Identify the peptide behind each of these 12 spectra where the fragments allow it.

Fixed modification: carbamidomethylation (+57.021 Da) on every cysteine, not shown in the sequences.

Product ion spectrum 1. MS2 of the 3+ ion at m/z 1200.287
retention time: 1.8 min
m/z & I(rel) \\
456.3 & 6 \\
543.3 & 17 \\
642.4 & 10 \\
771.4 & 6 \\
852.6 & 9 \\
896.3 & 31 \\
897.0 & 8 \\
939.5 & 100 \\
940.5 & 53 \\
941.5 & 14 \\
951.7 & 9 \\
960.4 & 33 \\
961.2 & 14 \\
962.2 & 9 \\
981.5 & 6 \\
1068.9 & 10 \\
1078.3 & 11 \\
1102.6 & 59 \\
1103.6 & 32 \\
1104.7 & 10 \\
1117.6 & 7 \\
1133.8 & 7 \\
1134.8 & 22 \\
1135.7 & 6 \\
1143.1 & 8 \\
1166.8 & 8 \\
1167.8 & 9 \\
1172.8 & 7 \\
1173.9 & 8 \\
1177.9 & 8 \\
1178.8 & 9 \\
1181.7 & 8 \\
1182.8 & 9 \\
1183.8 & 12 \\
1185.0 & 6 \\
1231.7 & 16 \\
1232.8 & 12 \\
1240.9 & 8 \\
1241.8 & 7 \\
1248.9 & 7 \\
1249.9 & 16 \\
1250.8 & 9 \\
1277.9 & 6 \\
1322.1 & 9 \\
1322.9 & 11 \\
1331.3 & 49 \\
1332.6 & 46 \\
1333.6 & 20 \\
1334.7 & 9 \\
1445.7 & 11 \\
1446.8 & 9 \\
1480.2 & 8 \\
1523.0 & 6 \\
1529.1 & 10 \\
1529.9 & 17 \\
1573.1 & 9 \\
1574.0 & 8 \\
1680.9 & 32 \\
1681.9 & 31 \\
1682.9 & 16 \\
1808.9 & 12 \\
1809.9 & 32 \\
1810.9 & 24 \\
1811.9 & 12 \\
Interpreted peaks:
ion	m/z
y4	456.3
y5	543.3
y6	642.4
y7	771.4
y9	939.5
y10	1102.6
y11	1231.7
y13	1445.7
y16²⁺	896.3
y17²⁺	960.4
b10	1117.6
b15	1680.9
b16	1808.9
b27²⁺ or y27²⁺	1529.1
y9 iso1	940.5
y10 iso1	1103.6
y11 iso1	1232.8
y13 iso1	1446.8
b15 iso1	1681.9
Peptide: VVTEIFEEVAEAHLIQPTFITEYPAEVSPLAR
Match confidence: 55%
Could also be: IVTEIFDEVAEAHLIQPTFITEYPAEVSPLAR - 35%
The fragments do not clearly separate these candidates.

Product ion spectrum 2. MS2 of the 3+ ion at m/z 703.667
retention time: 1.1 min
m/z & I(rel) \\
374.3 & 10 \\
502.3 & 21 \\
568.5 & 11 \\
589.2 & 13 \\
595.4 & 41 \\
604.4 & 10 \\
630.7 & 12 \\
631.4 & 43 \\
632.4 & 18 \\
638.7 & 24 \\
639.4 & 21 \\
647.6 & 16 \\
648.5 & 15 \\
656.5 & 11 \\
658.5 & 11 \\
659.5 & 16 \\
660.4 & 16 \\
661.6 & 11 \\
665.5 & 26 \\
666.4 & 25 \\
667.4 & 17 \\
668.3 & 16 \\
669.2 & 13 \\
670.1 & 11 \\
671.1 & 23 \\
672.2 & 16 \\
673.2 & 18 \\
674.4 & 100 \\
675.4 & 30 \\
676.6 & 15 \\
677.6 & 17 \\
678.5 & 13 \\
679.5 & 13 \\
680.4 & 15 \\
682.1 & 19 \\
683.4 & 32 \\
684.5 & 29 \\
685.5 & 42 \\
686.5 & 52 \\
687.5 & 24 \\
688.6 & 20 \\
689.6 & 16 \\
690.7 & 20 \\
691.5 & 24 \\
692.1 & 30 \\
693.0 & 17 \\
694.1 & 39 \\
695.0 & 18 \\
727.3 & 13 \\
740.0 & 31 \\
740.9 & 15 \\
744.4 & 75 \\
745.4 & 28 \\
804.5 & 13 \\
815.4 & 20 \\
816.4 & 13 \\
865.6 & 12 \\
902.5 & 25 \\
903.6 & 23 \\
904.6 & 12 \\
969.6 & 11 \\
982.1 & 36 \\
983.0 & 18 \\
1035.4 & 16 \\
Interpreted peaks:
ion	m/z
y6	631.4
y7	744.4
y8	815.4
y9	902.5
b4	589.2
b10²⁺	604.4
b12²⁺	683.4
b13²⁺	740.0
b18²⁺	982.1
b10-H2O²⁺	595.4
b12-H2O²⁺	674.4
y6 iso1	632.4
y7 iso1	745.4
y8 iso1	816.4
Peptide: [Acetyl]-M[Oxidation]RENAEM[Oxidation]ALSSAIGEQVAK
Match confidence: 90%

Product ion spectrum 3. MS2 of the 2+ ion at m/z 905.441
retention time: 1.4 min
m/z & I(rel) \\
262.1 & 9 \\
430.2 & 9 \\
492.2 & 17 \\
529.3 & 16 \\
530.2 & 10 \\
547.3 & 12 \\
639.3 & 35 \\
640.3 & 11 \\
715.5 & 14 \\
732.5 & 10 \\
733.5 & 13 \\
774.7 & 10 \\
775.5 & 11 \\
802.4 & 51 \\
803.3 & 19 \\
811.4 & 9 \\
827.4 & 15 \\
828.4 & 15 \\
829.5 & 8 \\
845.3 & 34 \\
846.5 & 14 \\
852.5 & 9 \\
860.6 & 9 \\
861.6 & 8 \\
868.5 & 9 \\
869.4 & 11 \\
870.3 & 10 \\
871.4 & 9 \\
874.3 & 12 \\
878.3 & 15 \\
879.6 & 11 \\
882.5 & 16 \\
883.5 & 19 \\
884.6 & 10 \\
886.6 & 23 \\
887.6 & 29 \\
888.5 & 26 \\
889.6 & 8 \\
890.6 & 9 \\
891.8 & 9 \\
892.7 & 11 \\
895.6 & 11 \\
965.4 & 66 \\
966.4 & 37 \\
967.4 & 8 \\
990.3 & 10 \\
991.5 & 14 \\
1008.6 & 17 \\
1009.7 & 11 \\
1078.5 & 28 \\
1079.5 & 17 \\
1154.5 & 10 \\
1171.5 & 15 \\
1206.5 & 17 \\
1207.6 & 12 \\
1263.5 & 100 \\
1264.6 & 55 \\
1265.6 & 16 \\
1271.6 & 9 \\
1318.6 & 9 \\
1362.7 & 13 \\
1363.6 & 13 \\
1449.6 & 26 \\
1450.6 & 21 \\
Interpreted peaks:
ion	m/z
y4	492.2
y5	639.3
y6	802.4
y7	965.4
y8	1078.5
y9	1206.5
y10	1263.5
y11	1362.7
y12	1449.6
b5	547.3
b8	845.3
b9	1008.6
b10	1171.5
b11	1318.6
b4-H2O	430.2
b5-H2O	529.3
b8-H2O	827.4
b9-NH3	991.5
b10-NH3	1154.5
y2 or b2	262.1
y5 iso1	640.3
y6 iso1	803.3
b8 iso1	846.5
y7 iso1	966.4
b9 iso1	1009.7
y8 iso1	1079.5
y9 iso1	1207.6
y10 iso1	1264.6
y11 iso1	1363.6
y12 iso1	1450.6
Peptide: FNVSVGQIYYFTESR
Match confidence: 99%

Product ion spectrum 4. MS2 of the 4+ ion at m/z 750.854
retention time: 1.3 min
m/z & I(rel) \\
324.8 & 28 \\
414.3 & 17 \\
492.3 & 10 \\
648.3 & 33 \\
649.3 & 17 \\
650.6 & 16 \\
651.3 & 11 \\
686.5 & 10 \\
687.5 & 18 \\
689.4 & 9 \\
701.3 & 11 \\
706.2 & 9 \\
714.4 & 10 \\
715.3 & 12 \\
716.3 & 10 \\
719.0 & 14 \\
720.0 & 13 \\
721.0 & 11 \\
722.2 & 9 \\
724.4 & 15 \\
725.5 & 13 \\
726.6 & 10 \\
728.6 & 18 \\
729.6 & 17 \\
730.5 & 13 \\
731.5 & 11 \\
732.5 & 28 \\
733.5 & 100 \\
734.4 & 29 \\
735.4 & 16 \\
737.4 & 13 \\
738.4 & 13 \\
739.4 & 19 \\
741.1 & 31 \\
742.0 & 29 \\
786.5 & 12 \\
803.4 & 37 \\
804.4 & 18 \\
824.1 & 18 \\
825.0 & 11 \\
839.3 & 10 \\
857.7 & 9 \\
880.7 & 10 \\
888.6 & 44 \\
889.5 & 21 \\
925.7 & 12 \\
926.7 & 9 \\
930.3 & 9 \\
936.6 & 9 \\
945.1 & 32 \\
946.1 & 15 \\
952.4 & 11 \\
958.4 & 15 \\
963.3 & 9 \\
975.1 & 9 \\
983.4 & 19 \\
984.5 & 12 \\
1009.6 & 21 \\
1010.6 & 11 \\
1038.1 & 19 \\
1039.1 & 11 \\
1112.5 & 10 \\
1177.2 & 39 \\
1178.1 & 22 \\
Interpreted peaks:
ion	m/z
y4	414.3
y6	648.3
y6²⁺	324.8
y9	983.4
y9²⁺	492.3
y10	1112.5
y18³⁺	733.5
b7	803.4
b13²⁺	824.1
b14²⁺	888.6
b15²⁺	945.1
b17²⁺	1038.1
b19²⁺	1177.2
y6 iso1	649.3
b7 iso1	804.4
y9 iso1	984.5
Peptide: KPDSLFDYRFDDFEIEGYDPHPGIK
Match confidence: 90%

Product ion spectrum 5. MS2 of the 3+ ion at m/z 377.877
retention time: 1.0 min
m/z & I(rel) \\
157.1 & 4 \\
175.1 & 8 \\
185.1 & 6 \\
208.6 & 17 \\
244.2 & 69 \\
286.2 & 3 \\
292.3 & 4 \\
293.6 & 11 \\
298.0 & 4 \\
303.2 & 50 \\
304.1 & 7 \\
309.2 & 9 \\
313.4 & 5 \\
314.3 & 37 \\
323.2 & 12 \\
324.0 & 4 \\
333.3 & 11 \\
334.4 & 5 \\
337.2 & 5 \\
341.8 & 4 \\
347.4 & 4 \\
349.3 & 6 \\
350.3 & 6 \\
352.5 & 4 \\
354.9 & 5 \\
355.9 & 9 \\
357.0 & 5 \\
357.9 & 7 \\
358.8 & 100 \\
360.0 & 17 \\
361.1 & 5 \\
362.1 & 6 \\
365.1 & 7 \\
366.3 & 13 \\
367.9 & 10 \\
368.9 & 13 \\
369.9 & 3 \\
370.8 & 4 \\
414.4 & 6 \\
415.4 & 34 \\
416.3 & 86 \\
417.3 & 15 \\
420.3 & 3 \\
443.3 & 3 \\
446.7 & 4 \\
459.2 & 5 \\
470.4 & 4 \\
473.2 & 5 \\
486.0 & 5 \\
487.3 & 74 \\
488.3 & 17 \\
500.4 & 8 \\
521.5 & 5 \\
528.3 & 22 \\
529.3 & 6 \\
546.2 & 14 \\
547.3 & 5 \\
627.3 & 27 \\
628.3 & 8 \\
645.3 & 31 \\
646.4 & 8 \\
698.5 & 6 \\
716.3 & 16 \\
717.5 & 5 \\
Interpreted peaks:
ion	m/z
y1	175.1
y2	303.2
y3	416.3
y3²⁺	208.6
y4	487.3
y4²⁺	244.2
y5²⁺	293.6
y6²⁺	337.2
y8²⁺	443.3
b4	459.2
b5	546.2
b6	645.3
b6²⁺	323.2
b7	716.3
b7²⁺	358.8
b8²⁺	415.4
y1-H2O	157.1
b5-H2O	528.3
b6-H2O	627.3
b6-H2O²⁺	314.3
y3 iso1	417.3
y4 iso1	488.3
b5-H2O iso1	529.3
b5 iso1	547.3
b6-H2O iso1	628.3
b6 iso1	646.4
b7 iso1	717.5
Peptide: MDIVSVALQR
Match confidence: 99%

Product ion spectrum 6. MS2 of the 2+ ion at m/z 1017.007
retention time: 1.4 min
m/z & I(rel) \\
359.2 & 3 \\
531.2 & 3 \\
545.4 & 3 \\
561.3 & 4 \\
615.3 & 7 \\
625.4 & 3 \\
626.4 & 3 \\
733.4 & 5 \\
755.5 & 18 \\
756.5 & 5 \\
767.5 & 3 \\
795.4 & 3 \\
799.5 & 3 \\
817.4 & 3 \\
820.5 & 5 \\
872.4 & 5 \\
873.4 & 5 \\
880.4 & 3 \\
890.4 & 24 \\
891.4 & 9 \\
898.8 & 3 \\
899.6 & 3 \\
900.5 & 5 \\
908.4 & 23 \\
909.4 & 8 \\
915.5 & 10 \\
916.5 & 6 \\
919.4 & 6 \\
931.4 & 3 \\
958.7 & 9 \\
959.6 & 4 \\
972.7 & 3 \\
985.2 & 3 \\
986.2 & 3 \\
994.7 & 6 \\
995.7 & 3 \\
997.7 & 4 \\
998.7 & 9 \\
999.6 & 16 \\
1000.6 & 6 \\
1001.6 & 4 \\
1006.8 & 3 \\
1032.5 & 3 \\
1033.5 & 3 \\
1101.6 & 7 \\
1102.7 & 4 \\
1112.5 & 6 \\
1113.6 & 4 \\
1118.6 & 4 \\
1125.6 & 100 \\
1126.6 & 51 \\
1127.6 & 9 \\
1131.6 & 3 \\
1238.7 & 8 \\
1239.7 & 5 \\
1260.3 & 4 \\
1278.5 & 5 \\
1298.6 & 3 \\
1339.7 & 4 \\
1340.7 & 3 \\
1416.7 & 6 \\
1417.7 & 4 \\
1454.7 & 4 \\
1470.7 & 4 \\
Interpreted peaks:
ion	m/z
y3	359.2
y4	545.4
y6	755.5
y7	915.5
y9	1125.6
y10	1238.7
y11	1339.7
y12	1454.7
b7	795.4
b8	908.4
b10	1118.6
b11	1278.5
b5-H2O	561.3
b8-H2O	890.4
b10-NH3	1101.6
b13-H2O	1470.7
a8	880.4
y6 iso1	756.5
b8 iso1	909.4
y7 iso1	916.5
b10-NH3 iso1	1102.7
y9 iso1	1126.6
y10 iso1	1239.7
y11 iso1	1340.7
Peptide: YTGEQDTLPLCPLWIAR
Match confidence: 99%

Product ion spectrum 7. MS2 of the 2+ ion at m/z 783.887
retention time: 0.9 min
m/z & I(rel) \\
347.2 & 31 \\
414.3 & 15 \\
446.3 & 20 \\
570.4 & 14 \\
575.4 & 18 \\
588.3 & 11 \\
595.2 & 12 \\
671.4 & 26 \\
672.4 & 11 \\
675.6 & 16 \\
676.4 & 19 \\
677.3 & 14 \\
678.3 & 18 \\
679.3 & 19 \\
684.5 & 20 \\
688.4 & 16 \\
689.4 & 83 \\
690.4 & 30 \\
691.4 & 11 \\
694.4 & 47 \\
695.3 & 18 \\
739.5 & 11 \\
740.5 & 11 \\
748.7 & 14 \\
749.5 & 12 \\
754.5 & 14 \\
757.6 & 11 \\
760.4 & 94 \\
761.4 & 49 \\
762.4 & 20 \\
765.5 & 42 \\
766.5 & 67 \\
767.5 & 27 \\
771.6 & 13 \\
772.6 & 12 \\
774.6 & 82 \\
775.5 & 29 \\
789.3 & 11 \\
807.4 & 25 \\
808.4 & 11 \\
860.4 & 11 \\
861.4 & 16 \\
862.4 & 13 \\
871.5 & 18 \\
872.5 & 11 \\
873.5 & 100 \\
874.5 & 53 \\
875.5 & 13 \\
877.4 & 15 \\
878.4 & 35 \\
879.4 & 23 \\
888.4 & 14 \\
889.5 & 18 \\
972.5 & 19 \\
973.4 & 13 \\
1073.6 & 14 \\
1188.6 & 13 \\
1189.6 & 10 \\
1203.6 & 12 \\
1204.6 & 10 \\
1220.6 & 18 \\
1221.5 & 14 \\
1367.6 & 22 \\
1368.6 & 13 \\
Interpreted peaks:
ion	m/z
y3	347.2
y4	446.3
y5	575.4
y6	689.4
y7	760.4
y8	873.5
y9	972.5
y10	1073.6
y11	1188.6
b5	595.2
b6	694.4
b7	807.4
b8	878.4
b11	1220.6
b8-H2O	860.4
b8-NH3	861.4
b11-NH3	1203.6
y12²⁺ or b6-H2O	676.4
prec-H2O²⁺	774.6
y6 iso1	690.4
b6 iso1	695.3
y7 iso1	761.4
b7 iso1	808.4
y8 iso1	874.5
b8 iso1	879.4
y9 iso1	973.4
y11 iso1	1189.6
b11-NH3 iso1	1204.6
b11 iso1	1221.5
Peptide: SQYDTVLANEVTAR
Match confidence: 99%

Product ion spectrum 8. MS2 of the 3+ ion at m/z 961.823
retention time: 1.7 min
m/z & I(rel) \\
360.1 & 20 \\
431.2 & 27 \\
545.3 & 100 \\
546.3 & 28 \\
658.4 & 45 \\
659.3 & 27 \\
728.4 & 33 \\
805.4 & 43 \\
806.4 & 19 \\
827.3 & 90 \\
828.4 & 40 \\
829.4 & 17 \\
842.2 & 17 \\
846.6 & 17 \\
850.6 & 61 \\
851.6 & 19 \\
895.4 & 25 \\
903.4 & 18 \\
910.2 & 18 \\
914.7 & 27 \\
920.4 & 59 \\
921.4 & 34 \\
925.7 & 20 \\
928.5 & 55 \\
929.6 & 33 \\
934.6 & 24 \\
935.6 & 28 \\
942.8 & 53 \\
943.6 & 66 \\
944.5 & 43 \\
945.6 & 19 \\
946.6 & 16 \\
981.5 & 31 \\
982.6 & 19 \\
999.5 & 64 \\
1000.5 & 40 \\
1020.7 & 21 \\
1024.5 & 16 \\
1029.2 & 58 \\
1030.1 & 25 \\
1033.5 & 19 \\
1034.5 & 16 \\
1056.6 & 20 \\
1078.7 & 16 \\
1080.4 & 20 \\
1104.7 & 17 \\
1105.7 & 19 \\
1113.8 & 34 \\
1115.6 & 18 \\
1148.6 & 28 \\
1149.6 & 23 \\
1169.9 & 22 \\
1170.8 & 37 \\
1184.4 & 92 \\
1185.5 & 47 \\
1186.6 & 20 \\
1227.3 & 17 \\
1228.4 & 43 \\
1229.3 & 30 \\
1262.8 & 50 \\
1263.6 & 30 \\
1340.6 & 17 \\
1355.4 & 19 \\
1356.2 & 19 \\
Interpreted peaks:
ion	m/z
y3	360.1
y4	431.2
y5	545.3
y6	658.4
y7	805.4
y8	920.4
y9	1033.5
y10	1148.6
y15²⁺	850.6
y16²⁺	914.7
y17²⁺	942.8
y19²⁺	1029.2
y20²⁺	1078.7
b7	728.4
b8	827.3
b9	928.5
b10	999.5
b11	1056.6
b12	1184.4
b21²⁺	1113.8
b23²⁺	1227.3
b24²⁺	1262.8
b26²⁺	1355.4
y8-NH3	903.4
b10-H2O	981.5
b21-H2O²⁺	1104.7
y5 iso1	546.3
y7 iso1	806.4
b8 iso1	828.4
y8 iso1	921.4
b9 iso1	929.6
b10 iso1	1000.5
y10 iso1	1149.6
b12 iso1	1185.5
Peptide: LVEEGAEVTAGQPVLELDLDFLNANAR
Match confidence: 99%

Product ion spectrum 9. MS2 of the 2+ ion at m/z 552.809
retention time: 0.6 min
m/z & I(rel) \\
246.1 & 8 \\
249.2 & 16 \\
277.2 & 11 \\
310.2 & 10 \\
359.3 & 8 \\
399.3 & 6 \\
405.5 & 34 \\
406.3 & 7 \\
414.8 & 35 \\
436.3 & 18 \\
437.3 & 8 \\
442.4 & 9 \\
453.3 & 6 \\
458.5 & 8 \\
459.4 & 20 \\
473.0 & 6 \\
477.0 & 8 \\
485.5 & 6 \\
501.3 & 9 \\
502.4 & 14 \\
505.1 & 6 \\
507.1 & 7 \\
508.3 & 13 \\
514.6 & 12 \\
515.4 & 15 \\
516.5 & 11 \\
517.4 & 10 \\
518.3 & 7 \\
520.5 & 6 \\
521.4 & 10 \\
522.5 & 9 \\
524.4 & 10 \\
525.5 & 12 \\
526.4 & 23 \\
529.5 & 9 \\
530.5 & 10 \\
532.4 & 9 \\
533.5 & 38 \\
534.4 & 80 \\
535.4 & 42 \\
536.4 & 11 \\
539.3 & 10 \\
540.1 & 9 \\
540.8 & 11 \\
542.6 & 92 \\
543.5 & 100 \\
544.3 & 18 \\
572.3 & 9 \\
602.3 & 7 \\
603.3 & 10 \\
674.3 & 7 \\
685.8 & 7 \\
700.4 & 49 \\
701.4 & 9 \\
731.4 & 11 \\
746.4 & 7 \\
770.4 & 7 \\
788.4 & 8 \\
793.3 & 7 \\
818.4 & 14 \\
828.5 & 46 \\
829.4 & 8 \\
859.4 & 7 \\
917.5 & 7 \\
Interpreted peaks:
ion	m/z
y2	246.1
y3	359.3
y4	458.5
y5	572.3
y7	700.4
y8	828.5
y8²⁺	414.8
b2	277.2
b7	746.4
b8	859.4
a2	249.2
prec-H2O²⁺	543.5
y7 iso1	701.4
y8 iso1	829.4
Peptide: YIQGANVIAR
Match confidence: 99%

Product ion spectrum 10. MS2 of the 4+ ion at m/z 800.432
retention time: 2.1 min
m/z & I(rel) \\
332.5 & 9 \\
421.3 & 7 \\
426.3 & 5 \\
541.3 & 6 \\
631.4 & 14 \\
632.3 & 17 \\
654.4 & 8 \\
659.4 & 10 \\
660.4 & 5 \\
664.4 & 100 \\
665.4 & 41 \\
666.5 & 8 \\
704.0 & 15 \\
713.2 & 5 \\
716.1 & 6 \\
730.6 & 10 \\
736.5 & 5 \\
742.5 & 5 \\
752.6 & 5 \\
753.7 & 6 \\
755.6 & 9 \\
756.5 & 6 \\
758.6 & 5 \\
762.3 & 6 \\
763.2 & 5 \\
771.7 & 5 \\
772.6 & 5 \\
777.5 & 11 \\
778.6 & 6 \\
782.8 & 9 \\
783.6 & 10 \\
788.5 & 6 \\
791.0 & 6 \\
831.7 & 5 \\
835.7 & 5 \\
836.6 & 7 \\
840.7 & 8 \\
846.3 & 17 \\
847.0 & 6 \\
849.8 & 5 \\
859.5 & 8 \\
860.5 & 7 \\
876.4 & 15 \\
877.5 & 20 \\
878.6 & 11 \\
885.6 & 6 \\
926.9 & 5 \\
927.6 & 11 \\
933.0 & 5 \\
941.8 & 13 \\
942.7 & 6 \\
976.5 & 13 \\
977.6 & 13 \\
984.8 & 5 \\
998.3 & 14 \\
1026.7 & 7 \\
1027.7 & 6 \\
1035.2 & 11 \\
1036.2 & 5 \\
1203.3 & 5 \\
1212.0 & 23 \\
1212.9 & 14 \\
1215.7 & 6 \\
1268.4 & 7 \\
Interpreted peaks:
ion	m/z
y6	664.4
y7	777.5
y13²⁺	716.1
b6	659.4
b8	859.5
b14²⁺	755.6
b18²⁺	941.8
b19²⁺	998.3
b23²⁺	1212.0
b24²⁺	1268.4
b12-H2O	1215.7
b16-H2O²⁺	840.7
a6	631.4
b6 iso1	660.4
y6 iso1	665.4
y7 iso1	778.6
Peptide: YGLPEVTVSSLSLYTSAILEANLLPPPEPK
Match confidence: 60%

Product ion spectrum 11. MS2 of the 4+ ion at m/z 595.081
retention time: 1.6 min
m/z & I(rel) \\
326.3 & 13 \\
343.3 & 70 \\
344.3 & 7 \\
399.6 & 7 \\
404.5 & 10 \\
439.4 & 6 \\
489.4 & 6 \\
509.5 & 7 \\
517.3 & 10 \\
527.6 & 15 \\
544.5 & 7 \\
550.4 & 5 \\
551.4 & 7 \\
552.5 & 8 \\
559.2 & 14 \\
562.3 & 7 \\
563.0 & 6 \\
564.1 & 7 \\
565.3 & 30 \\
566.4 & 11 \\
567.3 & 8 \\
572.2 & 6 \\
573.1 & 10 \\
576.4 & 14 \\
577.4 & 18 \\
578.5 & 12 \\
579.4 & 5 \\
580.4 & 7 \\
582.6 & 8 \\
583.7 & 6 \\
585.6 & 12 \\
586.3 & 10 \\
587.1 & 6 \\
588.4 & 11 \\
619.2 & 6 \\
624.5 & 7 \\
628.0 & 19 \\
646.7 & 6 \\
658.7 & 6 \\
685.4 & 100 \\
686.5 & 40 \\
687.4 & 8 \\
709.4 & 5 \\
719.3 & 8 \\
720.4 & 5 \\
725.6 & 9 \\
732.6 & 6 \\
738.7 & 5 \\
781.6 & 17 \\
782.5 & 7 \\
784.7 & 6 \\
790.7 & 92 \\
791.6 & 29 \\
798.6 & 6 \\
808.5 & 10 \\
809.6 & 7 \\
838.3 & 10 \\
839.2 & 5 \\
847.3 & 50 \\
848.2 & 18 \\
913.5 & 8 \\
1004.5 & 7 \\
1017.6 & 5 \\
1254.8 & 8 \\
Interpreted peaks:
ion	m/z
y3	404.5
y4	517.3
y5	588.4
y6	685.4
y6²⁺	343.3
y7	798.6
y8	913.5
b12	1254.8
b12²⁺	628.0
b15²⁺	790.7
b16²⁺	847.3
b16-H2O²⁺	838.3
y6 iso1	686.5
Peptide: QLVGYLVSHSGLPLDLPALQEK
Match confidence: 90%

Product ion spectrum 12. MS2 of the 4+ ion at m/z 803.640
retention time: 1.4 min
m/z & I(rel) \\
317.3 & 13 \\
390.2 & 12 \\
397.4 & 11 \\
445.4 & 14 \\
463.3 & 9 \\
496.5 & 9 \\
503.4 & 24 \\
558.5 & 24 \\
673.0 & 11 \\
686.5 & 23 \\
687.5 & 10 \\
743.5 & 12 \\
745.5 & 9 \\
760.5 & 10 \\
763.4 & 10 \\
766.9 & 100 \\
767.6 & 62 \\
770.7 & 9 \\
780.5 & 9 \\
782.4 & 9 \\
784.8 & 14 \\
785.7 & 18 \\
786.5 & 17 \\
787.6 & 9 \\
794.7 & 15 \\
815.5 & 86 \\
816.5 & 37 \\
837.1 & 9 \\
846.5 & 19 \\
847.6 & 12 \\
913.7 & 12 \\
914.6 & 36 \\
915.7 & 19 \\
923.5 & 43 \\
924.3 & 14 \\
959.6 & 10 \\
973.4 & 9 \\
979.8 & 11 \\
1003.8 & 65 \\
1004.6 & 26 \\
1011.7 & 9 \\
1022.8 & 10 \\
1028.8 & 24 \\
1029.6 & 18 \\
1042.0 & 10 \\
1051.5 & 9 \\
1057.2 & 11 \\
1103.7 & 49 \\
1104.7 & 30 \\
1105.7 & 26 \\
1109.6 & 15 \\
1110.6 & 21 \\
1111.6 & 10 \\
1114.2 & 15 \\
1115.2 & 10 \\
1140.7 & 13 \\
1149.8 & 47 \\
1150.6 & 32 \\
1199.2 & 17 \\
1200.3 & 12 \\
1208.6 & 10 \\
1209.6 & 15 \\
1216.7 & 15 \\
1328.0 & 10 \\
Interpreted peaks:
ion	m/z
y3	317.3
y4	445.4
y5	558.5
y6	686.5
y7	815.5
y8	914.6
y17²⁺	913.7
b19²⁺	1028.8
b20²⁺	1057.2
b21²⁺	1114.2
b22²⁺	1149.8
b25²⁺	1328.0
b7-NH3	780.5
b22-H2O²⁺	1140.7
b23²⁺ or y23-H2O²⁺	1199.2
y6 iso1	687.5
y7 iso1	816.5
y8 iso1	915.7
Peptide: IYGVNYSISSACATSAHCIGNAVEQIQLGK
Match confidence: 90%

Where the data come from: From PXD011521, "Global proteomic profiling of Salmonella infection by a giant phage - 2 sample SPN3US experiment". Cells pelleted and boiled in SDS buffer; SDS-PAGE with six gel slices per lane; TCEP reduction, iodoacetamide alkylation, trypsin digestion; label-free HPLC-ESI-MS/MS on an LTQ Orbitrap Velos Pro. Digestion enzyme: trypsin. Measurements were performed with LTQ Orbitrap Velos as the instrument. MS2 resolution: low (0.5 m/z tolerance).